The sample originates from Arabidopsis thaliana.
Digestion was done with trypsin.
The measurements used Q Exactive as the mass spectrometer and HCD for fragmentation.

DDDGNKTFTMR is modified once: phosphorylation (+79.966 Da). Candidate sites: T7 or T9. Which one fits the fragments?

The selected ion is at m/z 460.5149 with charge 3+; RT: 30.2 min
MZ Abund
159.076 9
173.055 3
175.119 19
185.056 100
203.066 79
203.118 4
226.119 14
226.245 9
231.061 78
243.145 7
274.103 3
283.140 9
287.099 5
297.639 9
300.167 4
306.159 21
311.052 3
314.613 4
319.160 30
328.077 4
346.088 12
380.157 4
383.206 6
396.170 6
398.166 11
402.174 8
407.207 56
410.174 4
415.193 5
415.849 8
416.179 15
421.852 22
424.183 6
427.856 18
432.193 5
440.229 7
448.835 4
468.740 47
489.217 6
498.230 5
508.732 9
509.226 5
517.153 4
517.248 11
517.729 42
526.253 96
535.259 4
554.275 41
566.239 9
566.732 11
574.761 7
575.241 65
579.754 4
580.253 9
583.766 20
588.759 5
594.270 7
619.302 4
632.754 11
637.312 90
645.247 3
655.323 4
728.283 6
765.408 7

Compatible with y(3) at 407.207 and y(4) at 554.275: T7. Not compatible: T9. The site is T7, that is, DDDGNKT[Phospho]FTMR.

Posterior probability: 99%
Matched peaks: y(1) (175.119) | y(2) (306.159) | y(3) (407.207) | y(4) (554.275) | y(6)^2 (432.193) | y(7)^2 (489.217) | y(8)^2 (517.729) | y(9)^2 (575.241) | y(10)^2 (632.754) | b(2) (231.061) | b(3) (346.088) | b(5) (517.153) | b(6) (645.247) | y(5)-H3PO4 (637.312) | y(5)-H3PO4^2 (319.160) | y(6)-H3PO4 (765.408) | y(6)-H3PO4^2 (383.206) | y(7)-H3PO4^2 (440.229) | y(8)-H3PO4^2 (468.740) | y(9)-H3PO4^2 (526.253) | y(9)-H2O^2 (566.239) | y(9)-NH3^2 (566.732) | y(10)-H3PO4^2 (583.766) | b(3)-H2O (328.077) | b(6)-NH3^2 (314.613) | b(7)-H3PO4 (728.283) | a(2) (203.066) | parent-H3PO4^3 (427.856) | DG internal (173.055) | NK internal (243.145) | DGN internal (287.099) | GNK internal (300.167) | DGNK internal (415.193)